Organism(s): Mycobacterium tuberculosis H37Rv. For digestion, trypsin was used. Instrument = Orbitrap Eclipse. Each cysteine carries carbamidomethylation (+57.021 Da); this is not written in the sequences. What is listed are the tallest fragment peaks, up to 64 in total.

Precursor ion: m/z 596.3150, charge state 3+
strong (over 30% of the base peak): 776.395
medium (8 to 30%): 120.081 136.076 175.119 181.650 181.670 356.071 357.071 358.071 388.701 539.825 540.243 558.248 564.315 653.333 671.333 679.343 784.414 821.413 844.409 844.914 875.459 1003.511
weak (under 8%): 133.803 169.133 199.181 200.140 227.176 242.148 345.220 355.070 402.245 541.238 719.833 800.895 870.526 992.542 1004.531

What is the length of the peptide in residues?
It contains 17 residues.

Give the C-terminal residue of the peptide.
Arginine (R).

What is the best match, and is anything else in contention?
SGDGAGILIQVPDEFLR [0.99]

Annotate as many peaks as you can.
776.395 → y6
388.701 → y6^2+
564.315 → y4
671.333 → b8
875.459 → y7
679.343 → y5
175.119 → y1
653.333 → b8-18
540.243 → b7-18
120.081 → imm(F)
784.414 → b9
558.248 → b7
1003.511 → y8
227.176 → internal IL
199.181 → internal IL-28
242.148 → internal IQ

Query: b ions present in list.
b7, b8 and b9.

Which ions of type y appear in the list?
y1, y4, y5, y6, y7 and y8.

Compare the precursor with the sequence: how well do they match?
m/z calculated: 596.3160. Resulting error: -1.6 ppm.

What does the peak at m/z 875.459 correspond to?
m/z: 875.459 | Ion: y7 | Description: the last 7 residues (VPDEFLR), charge 1+